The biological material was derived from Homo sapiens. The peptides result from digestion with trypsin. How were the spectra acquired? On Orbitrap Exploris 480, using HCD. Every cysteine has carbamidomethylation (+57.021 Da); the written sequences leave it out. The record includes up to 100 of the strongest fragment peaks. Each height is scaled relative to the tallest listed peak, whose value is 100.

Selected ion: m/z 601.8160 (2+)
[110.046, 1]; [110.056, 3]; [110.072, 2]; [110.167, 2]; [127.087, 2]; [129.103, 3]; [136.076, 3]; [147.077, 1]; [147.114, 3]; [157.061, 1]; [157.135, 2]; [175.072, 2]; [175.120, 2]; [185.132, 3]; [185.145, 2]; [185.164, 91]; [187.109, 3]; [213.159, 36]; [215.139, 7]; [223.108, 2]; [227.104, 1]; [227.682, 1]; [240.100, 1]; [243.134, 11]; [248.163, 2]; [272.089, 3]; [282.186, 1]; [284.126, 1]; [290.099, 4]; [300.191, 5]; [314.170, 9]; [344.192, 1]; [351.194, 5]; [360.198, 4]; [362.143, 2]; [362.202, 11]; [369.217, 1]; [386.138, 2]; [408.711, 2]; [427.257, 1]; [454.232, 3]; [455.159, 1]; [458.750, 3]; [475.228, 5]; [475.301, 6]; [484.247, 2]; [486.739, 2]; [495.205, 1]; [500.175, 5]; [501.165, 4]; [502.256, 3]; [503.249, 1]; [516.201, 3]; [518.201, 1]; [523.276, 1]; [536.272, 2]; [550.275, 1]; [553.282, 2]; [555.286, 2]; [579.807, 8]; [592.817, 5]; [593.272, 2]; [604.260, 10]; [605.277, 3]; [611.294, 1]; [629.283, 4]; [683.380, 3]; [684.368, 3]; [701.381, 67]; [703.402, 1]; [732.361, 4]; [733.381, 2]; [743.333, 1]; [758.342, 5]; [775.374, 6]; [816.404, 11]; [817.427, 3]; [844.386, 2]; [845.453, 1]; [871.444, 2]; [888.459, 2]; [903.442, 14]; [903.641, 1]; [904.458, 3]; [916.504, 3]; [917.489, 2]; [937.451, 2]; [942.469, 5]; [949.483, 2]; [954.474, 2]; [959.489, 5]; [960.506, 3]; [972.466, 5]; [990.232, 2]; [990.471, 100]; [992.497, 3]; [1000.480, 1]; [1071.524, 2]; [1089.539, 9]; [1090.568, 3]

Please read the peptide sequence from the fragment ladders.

Precursor m/z 601.8160, charge 2+, neutral mass 1201.617 Da.

In the y series, reading runs from the C-terminus and begins at water plus a proton (19.018):
y1 147.114: +128.096 = K
y2 248.163: +101.049 = T
y3 362.202: +114.039 = N
y(n) 701.381: +339.179 = an unread stretch
y(n) 816.404: +115.023 = D
y(n) 903.442: +87.038 = S
y(n) 990.471: +87.029 = S
y(n) 1089.539: +99.068 = V
Interval from the last y ion to the full peptide (MH+): 113.09 = L/I

The b ladder begins at 1.007 (a proton) and is read from the N-terminus:
b2 213.159: +212.152 = a mass that would fit L/I + V
b3 300.191: +87.032 = S

Reading, N- to C-terminus: LVSSD{339.179}NTK (unresolved stretches are given as masses). L stands for leucine or isoleucine, which have the same mass.

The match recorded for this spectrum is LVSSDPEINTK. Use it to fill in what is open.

The gap of 339.179 is PEI, calculated 339.179.
The whole peptide comes to 1201.619 Da, against 1201.617 measured.

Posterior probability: 0.99
Peak annotations: y1 +K (147.114), y2 +T (248.163), y3 +N (362.202), y6 +PEI (701.381), y6^2 (351.194), y7 +D (816.404), y7^2 (408.711), y8 +S (903.442), y9 +S (990.471), y10 +V (1089.539), b2 +LV (213.159), b3 +S (300.191), y1-H2O (129.103), y3-H2O (344.192), y9-H2O (972.466), y9-H2O^2 (486.739), y10-H2O (1071.524), y10-H2O^2 (536.272), a2 (185.164), int. SS-CO (147.077), int. SS-H2O (157.061), int. SS (175.072), int. VS (187.109), int. EI-CO (215.139), int. PE (227.104), int. EI (243.134), int. SSD-H2O (272.089), int. SSD (290.099)